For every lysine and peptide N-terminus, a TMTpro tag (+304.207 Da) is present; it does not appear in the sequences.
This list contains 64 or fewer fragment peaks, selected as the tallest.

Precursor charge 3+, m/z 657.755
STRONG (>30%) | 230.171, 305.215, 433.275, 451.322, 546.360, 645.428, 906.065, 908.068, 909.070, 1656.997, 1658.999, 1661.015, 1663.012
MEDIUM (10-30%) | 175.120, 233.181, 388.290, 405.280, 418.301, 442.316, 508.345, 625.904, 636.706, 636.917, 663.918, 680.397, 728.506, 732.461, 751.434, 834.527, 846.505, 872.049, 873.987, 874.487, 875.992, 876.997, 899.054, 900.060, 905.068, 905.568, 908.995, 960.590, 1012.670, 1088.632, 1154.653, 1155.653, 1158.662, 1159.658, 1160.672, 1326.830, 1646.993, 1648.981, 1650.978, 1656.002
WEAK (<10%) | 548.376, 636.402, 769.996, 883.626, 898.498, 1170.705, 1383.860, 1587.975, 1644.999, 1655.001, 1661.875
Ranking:
1. QIVSNLEKK, probability 50%
2. QLVSNLEKK, probability 50%
Neutral mass: 1970.243 Da
Peak labels under the best match: 305.215 (intact tag); 405.280 (a(1)); 433.275 (b(1)); 442.316 (y(2)²⁺); 451.322 (y(1)); 546.360 (b(2)); 645.428 (b(3)); 663.918 (y(6)²⁺); 732.461 (b(4)); 769.996 (y(8)²⁺); 846.505 (b(5)); 883.626 (y(2)); 1012.670 (y(3)); 1088.632 (b(7)); 1326.830 (y(6))

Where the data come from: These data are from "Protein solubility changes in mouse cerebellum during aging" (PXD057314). The sample was obtained from Mus musculus. Sample conditions: run type: fraction series; material: cerebellum; fraction: 20. The enzyme used for digestion was trypsin. Measured on Orbitrap Exploris 480 (HCD).